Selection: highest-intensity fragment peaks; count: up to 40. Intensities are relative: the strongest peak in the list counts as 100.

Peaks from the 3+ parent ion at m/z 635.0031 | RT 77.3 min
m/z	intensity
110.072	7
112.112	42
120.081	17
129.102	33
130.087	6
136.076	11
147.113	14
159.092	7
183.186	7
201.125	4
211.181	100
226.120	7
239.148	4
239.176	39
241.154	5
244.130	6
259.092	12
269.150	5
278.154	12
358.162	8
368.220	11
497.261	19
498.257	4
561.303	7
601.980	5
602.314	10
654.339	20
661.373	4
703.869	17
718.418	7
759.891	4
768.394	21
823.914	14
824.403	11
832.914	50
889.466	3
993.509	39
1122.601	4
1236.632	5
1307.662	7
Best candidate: [Delta:H(2)C(2)]-VLEEVADKPQTEFLMK
Confidence: 0.75
Peak identities: Imm-F (120.081); y1-H2O (129.102); y1-NH3 (130.087); y1 (147.113); a2 (211.181); internal-PQ (226.120); b2 (239.176); internal-DK (244.130); internal-EE (259.092); y2 (278.154); internal-EEV (358.162); b3 (368.220); b4 (497.261); y9++ (561.303); y11++ (654.339); y12++ (703.869); y13-NH3++ (759.891); y6 (768.394); y14-H2O++ (823.914); y14-NH3++ (824.403); y14++ (832.914); y15++ (889.466); y8 (993.509); b11 (1236.632); y11 (1307.662)

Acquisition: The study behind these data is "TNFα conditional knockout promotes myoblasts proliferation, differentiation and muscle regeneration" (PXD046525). The sample comes from Mus musculus. Sample details: material: primary myoblasts; genotype: floxed control (Tnf flox); time: 2 days differentiation; extract: nuclear protein fraction. Enzyme used for proteolysis: trypsin. Spectra from Orbitrap Exploris 480, fragmentation method HCD.